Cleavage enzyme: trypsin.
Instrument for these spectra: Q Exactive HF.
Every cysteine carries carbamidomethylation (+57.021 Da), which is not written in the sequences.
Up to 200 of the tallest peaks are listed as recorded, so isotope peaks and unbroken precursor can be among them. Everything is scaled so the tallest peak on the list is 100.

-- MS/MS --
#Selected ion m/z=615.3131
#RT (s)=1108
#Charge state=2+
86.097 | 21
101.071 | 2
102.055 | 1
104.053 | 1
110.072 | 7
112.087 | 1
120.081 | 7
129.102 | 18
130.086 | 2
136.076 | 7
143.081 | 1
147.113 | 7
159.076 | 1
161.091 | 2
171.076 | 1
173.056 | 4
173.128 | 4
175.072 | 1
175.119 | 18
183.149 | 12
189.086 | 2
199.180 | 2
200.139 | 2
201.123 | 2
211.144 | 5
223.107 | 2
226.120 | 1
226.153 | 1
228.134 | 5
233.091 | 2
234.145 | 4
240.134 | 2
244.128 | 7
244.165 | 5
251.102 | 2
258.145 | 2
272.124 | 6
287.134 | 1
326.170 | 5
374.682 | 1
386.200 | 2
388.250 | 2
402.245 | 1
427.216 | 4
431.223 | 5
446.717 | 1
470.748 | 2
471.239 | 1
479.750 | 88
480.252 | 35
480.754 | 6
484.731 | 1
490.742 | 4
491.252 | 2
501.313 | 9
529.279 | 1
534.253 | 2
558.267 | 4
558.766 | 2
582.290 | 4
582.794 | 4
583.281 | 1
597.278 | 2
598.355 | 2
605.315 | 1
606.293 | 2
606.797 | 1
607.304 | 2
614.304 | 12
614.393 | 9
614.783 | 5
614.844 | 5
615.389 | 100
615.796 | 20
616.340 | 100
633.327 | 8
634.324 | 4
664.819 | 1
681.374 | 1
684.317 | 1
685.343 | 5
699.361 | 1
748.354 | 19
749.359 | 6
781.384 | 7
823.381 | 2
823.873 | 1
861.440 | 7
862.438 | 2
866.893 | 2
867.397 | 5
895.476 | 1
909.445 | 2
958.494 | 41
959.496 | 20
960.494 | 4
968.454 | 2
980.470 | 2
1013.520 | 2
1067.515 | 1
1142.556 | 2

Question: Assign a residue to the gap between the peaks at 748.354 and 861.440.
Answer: Between the peaks lies a gap of 113.086, matching leucine or isoleucine (L/I), for which the residue mass is 113.084.

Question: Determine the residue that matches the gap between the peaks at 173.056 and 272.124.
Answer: The separation is 99.068, consistent with valine (V) at residue mass 99.068.

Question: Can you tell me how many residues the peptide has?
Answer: Residue count: 11.

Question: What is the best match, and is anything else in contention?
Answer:
1) DGVPIDSKNER - fairly high, 90%

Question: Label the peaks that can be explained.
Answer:
479.750	y8++
958.494	y8
480.252	y8++ iso1
86.097	imm(L/I)
959.496	y8 iso1
748.354	y6
175.119	y1
183.149	int. PI-CO
633.327	y5
244.128	a3
861.440	y7
272.124	b3
749.359	y6 iso1
480.754	y8++ iso2
326.170	int. PID
211.144	int. PI
431.223	y7++
173.056	b2
960.494	y8 iso2
470.748	y8-H2O++
862.438	y7 iso1
684.317	b7
287.134	y2-NH3
112.087	imm(R-NH3)
374.682	y6++
471.239	y8-NH3++
102.055	imm(E)
529.279	y9++